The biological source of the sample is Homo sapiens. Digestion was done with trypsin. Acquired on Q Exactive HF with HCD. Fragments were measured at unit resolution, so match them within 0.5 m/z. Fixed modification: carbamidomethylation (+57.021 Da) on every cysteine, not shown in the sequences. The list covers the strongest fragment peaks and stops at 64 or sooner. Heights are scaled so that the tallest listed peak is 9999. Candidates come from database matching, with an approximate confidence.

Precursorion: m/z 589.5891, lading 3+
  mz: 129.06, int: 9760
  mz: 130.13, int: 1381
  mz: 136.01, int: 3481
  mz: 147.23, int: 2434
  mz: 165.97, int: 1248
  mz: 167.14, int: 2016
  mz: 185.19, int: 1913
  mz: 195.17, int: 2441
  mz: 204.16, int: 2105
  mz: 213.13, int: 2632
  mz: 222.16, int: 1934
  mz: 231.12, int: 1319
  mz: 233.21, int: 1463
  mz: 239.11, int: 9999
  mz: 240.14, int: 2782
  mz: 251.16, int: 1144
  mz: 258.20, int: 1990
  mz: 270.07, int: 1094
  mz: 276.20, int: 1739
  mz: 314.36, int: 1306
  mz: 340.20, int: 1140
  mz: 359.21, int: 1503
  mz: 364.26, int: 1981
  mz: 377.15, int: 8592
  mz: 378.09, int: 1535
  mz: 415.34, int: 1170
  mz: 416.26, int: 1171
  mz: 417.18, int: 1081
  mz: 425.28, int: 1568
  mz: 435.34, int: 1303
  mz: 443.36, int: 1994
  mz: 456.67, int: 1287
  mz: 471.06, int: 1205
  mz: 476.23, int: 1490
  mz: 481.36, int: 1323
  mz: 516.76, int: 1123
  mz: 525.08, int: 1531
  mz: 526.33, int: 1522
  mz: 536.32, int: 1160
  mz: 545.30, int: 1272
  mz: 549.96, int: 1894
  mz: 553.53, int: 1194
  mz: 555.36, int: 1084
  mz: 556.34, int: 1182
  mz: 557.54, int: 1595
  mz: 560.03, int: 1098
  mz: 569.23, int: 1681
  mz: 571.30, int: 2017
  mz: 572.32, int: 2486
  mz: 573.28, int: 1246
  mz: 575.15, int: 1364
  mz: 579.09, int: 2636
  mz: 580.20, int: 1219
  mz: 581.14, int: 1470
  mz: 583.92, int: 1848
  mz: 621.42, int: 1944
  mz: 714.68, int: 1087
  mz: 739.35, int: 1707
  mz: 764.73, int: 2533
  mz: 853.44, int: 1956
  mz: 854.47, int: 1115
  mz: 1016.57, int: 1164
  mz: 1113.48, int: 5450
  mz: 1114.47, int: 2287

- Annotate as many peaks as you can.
  147.23	y1 +K
204.16	y2 +G
364.26	y3 +C
579.09	y5 +SQ
739.35	y6 +C
853.44	y7 +N
1016.57	y8 +Y
1113.48	y9 +P
557.54	y9²⁺
621.42	y10²⁺ +K
714.68	y12²⁺ +GE
764.73	y13²⁺ +T
239.11	b2 +TH
340.20	b3 +T
129.06	y1-H2O
583.92	precursor-H2O³⁺
136.01	imm(Y)
580.20	y5 iso1
854.47	y7 iso1
1114.47	y9 iso1

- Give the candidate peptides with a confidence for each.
  THTGEKPYNCSQCGK
Conf.: 99%
Runners-up: none close

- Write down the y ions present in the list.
  y1, y2, y3, y5, y6, y7, y8, y9, y10, y12 and y13.